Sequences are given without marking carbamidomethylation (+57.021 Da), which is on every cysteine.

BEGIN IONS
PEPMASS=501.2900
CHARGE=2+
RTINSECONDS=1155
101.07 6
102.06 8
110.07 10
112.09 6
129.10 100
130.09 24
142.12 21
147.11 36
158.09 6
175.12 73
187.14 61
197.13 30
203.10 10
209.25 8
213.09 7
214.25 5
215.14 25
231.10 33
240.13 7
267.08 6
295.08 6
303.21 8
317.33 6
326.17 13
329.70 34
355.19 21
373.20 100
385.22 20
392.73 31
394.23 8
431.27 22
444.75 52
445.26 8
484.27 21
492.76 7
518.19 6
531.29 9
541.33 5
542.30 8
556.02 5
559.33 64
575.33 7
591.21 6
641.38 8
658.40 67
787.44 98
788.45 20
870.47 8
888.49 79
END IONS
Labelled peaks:
m/z 101.07: imm(Q)
m/z 102.06: imm(E)
m/z 112.09: imm(R-NH3)
m/z 158.09: y1-NH3
m/z 175.12: y1
m/z 187.14: a2
m/z 197.13: b2-H2O
m/z 203.10: int TE-CO
m/z 213.09: int TE-H2O
m/z 215.14: b2
m/z 231.10: int TE
m/z 303.21: y2
m/z 326.17: b3-H2O
m/z 329.70: y5++
m/z 385.22: y6-H2O++
m/z 394.23: y6++
m/z 431.27: y3
m/z 444.75: y7++
m/z 542.30: y4-NH3
m/z 559.33: y4
m/z 641.38: y5-NH3
m/z 658.40: y5
m/z 787.44: y6
m/z 870.47: y7-H2O
m/z 888.49: y7
Hits:
  ITEVQQKR (99%)
Mods: none
Chemical formula: C42H76N14O14
Monoisotopic mass: 1000.5665 Da
Share of listed intensity explained: 61%
Source protein: Exosome complex component RRP4 (EXOSC2, Q13868)
Order taken from the database: none

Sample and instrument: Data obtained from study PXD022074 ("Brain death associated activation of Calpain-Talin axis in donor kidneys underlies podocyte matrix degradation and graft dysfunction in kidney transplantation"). Source species: Homo sapiens. Sample conditions: run type: fraction series; material: kidney cortex biopsy, pooled; fraction: gel slice 17. Protease: trypsin. The measurements were made on Q Exactive HF.